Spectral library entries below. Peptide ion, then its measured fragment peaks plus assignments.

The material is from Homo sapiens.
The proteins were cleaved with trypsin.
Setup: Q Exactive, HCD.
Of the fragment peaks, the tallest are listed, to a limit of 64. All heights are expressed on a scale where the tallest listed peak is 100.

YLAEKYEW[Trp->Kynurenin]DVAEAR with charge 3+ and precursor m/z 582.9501
1270.607 | 5.7 y10; 1142.509 | 41.6 y9; 979.446 | 28.8 y8; 961.438 | 3.5 y8-H2O; 926.385 | 4.7; 923.496 | 2.3;
850.405 | 16.5 y7; 825.382 | 2.0; 817.430 | 3.9; 809.417 | 2.3; 792.385 | 6.4 y13++; 752.877 | 2.0;
735.845 | 22.5 y12++; 726.840 | 2.2 y12-H2O++; 700.328 | 5.1 y11++; 691.326 | 2.5 y11-H2O++; 677.834 | 3.2; 669.276 | 2.1;
660.331 | 14.6 y6; 646.315 | 3.0; 635.806 | 18.9 y10++; 627.295 | 1.9 y10-NH3++; 621.285 | 2.2; 545.304 | 13.4 y5;
492.245 | 8.9 AEKY internal; 474.235 | 3.2; 446.236 | 16.3 y4; 433.764 | 8.1; 421.208 | 2.3 EKY internal; 375.199 | 4.7 y3;
329.182 | 2.7 AEK internal; 293.114 | 2.4 YE internal; 288.203 | 2.3; 277.154 | 10.9 b2; 265.118 | 2.1 YE-CO internal; 258.145 | 3.3 EK internal;
249.160 | 59.8 a2; 246.156 | 16.7 y2; 244.166 | 2.0; 242.150 | 3.5; 240.134 | 10.3 EK-H2O internal; 226.155 | 2.5;
201.087 | 2.8 AE internal; 199.180 | 2.7; 187.108 | 2.2; 185.129 | 3.6 LA internal; 183.113 | 2.0; 175.119 | 10.1 y1;
173.092 | 4.0 AE-CO internal; 171.113 | 2.1 VA internal; 169.133 | 3.2; 157.133 | 3.0 LA-CO internal; 147.113 | 6.9; 147.044 | 2.1;
136.076 | 100.0 imm. Y; 130.086 | 5.1; 129.102 | 53.7; 129.066 | 1.9; 126.943 | 1.6; 120.081 | 8.4;
119.049 | 2.9; 110.071 | 7.7; 102.055 | 5.0 imm. E; 101.071 | 2.7
Confidence: 90%

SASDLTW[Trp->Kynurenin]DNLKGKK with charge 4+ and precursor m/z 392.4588
992.547 | 7.0 y8; 802.477 | 47.8 y7; 687.450 | 17.0 y6; 670.350 | 8.9; 655.265 | 8.4; 573.407 | 6.8 y5;
552.296 | 7.7; 547.303 | 19.1 y9++; 531.274 | 43.8; 522.763 | 13.8; 522.267 | 14.9; 496.779 | 11.1 y8++;
488.266 | 29.2 y8-NH3++; 479.260 | 13.1; 474.731 | 21.7; 474.218 | 9.8 b5; 467.226 | 17.9; 466.221 | 10.1;
465.727 | 10.3; 460.324 | 14.2 y4; 456.208 | 10.7 b5-H2O; 446.223 | 15.8 a5; 421.265 | 15.2; 420.730 | 11.2;
410.683 | 7.5; 401.742 | 22.3 y7++; 361.135 | 44.8 b4; 344.228 | 9.8 y6++; 343.125 | 29.4 b4-H2O; 341.217 | 10.3;
332.229 | 20.5 y3; 316.151 | 6.5 SDL internal; 314.218 | 12.8 y3-H2O; 292.128 | 8.0 TW[Trp->Kynurenin] internal; 281.179 | 6.6; 246.108 | 8.6 b3;
244.165 | 7.8; 234.144 | 8.8; 230.077 | 14.5 DN internal; 228.098 | 7.1 b3-H2O; 227.139 | 7.1; 203.066 | 16.3 SD internal;
201.123 | 13.9; 199.180 | 18.9; 191.081 | 7.3; 186.123 | 10.3 KG internal; 175.119 | 21.7; 175.071 | 7.9 SD-CO internal;
174.055 | 56.2; 163.086 | 12.5; 159.076 | 77.9 b2; 157.133 | 13.0; 157.060 | 15.9; 149.023 | 6.6;
147.113 | 42.0 y1; 146.060 | 29.9; 141.102 | 7.1; 136.076 | 19.5; 131.081 | 87.9 a2; 130.086 | 32.3 y1-NH3;
129.102 | 100.0 y1-H2O; 120.081 | 34.6; 120.044 | 18.6; 110.071 | 34.8
Confidence: 90%